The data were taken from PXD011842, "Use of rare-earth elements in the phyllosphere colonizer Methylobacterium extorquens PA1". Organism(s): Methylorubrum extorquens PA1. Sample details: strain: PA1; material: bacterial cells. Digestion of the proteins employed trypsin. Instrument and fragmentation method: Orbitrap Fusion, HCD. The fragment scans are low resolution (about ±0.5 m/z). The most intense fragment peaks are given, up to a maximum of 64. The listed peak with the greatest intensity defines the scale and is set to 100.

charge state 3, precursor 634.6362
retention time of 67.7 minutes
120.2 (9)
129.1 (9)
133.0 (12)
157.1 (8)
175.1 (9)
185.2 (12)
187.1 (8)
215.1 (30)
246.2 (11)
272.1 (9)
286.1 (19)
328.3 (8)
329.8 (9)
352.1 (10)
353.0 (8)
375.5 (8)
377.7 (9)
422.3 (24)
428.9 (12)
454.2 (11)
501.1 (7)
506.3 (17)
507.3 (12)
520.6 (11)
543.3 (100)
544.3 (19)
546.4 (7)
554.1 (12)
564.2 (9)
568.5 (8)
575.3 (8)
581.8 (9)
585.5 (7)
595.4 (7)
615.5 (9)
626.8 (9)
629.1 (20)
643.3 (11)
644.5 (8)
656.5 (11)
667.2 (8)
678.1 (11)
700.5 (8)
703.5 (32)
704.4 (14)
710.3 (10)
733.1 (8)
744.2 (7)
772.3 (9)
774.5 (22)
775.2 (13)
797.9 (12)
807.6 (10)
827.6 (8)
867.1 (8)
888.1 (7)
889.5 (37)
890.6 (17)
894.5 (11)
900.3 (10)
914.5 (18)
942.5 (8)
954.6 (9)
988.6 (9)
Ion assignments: y(1) +R at 175.1, y(2) +A at 246.2, y(5) +PAE at 543.3, y(6) +C(cam) at 703.5, y(7) +A at 774.5, y(8) +D at 889.5, y(9) +V at 988.6, b(2) +IT at 215.1, b(6) at 643.3, b(7) +E at 772.3, b(9) +AA at 914.5, y(1)-H2O at 157.1, a(2) at 187.1, y(6) M+1 at 704.4, y(8) M+1 at 890.6
Interpretation: ITAEEVEAAVDAC(cam)PAEAR (prob. 99%)
Mods: carbamidomethylation on C13
Precursor error: +1.6 ppm
Precursor neutral mass: 1900.887 Da
Residues the ladder does not order: I1-T2, A3-V6, P14-E16